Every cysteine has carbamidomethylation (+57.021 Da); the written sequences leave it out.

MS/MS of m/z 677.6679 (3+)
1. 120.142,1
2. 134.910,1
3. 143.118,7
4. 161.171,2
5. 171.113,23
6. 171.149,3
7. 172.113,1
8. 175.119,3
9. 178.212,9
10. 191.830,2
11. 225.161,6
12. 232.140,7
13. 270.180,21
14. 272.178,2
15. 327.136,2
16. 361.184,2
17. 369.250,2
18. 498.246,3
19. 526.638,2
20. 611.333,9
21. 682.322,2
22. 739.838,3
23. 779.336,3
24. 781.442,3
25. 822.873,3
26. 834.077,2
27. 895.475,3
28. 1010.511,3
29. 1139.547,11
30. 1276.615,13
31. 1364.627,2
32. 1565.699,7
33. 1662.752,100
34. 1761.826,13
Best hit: VAVVPSDSHEDNAVLHEGR
Conf.: 99%
Other possibilities: -
Modified residues: none; Calculated monoisotopic mass: 2029.9817 Da; Matched intensity: 86%; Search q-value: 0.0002; Protein match: U6 snRNA phosphodiesterase (LOC113495790, A0A7E5VQC8); Residues: 40-58; Protein's organism: Trichoplusia ni; Measured neutral mass: 2029.982 Da; Stretches of unproven order: V1-A2, A13-V14
Annotated peaks:
143.118: a2
171.113: b2
175.119: y1
232.140: y2
270.180: b3
361.184: y3
369.250: b4
498.246: y4
611.333: y5
682.322: y12²⁺
739.838: y13²⁺
781.442: y7
822.873: y15-H2O²⁺
895.475: y8
1010.511: y9
1139.547: y10
1276.615: y11
1565.699: y14
1662.752: y15
1761.826: y16

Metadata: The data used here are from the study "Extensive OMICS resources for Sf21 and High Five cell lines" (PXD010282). The study's record names Spodoptera frugiperda and Trichoplusia ni. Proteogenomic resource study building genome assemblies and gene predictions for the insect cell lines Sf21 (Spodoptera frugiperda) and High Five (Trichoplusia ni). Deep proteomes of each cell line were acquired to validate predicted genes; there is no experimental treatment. Recorded for this sample: strain: High Five; material: cells; extract: tryptic peptides, high pH reversed-phase prefractionated; method: MaxQuant Andromeda peak list, HCD FTMS. The protease here was trypsin. Fragments with a clear isotope pattern were recalculated as singly charged ions.